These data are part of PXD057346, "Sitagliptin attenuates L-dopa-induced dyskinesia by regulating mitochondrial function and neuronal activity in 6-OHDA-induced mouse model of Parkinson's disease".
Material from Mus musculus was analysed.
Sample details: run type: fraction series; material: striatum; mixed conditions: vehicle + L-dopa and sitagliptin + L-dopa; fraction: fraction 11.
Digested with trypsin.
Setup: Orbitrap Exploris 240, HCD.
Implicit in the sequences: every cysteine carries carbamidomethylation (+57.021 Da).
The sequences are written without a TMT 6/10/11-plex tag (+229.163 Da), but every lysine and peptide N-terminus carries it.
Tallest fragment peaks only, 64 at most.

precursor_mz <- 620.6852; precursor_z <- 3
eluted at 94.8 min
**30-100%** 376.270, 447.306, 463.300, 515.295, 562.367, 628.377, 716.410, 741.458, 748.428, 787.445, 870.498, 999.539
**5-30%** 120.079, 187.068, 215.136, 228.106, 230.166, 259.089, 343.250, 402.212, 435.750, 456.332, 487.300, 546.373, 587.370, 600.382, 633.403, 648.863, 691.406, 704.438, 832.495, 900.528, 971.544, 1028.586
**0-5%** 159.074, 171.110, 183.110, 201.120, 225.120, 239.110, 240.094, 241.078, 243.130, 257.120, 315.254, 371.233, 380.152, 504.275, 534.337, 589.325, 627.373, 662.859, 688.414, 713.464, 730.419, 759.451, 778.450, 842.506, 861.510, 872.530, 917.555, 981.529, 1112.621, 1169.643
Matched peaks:
376.270	y1 +K
463.300	y2 +S
562.367	y3 +V
691.406	y4 +E
748.428	y5 +G
861.510	y6 +L
402.212	b2 +DG
515.295	b3 +I
628.377	b4 +L
741.458	b5 +I
870.498	b6 +E
999.539	b7 +E
1112.621	b8 +L
1169.643	b9 +G
730.419	y5-H2O
981.529	b7-H2O
487.300	a3
600.382	a4
713.464	a5
842.506	a6
971.544	a7
159.074	int(GE-CO)
171.110	int(GI)
187.068	int(GE)
215.136	int(IE-CO)
225.120	int(IE-H2O)
241.078	int(EE-H2O)
243.130	int(IE)
259.089	int(EE)
230.166	cleaved tag
Peptide call: DGILIEELGEVSK
Estimated confidence: 99%
Mods: only the fixed ones | Monoisotopic mass: 1859.0657 Da | Mass error: -17.2 ppm | Bond coverage: 11 of 12 | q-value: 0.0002 | Protein: Aprataxin and PNK-like factor (Aplf, Q9D842) | Residues: 295-307 | Species: Mus musculus | Precursor neutral mass: 1859.034 Da